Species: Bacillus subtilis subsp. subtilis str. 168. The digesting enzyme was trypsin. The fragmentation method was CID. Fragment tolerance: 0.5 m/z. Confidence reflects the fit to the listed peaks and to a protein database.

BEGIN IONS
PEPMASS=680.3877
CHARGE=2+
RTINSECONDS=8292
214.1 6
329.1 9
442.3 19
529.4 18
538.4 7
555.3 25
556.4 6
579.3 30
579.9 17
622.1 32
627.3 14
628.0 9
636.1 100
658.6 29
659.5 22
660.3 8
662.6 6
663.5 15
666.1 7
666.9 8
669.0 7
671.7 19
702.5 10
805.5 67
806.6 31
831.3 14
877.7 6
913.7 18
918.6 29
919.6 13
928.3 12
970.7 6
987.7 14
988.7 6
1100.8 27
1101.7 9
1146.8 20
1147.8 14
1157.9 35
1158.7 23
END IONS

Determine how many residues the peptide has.
It contains 12 residues.

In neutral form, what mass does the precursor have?
1358.761 Da [(m/z − 1.00728) × 2].

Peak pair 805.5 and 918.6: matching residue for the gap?
Here the gap is 113.1, a match for leucine or isoleucine (L/I) with its residue mass of 113.1.

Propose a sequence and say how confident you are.
NVDLIFERLGLA
Assignment confidence: 99%
Competing matches: none found

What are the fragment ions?
y5 529.4 | y6 658.6 | y7 805.5 | y8 918.6 | y10 1146.8 | b2 214.1 | b3 329.1 | b4 442.3 | b5 555.3 | b6 702.5 | b7 831.3 | b8 987.7 | b9 1100.8 | b10 1157.9 | b11^2 636.1 | b5-NH3 538.4 | b8-NH3 970.7 | precursor-H2O^2 671.7 | b5 13C 556.4 | y7 13C 806.6 | y8 13C 919.6 | b8 13C 988.7 | b9 13C 1101.7 | y10 13C 1147.8 | b10 13C 1158.7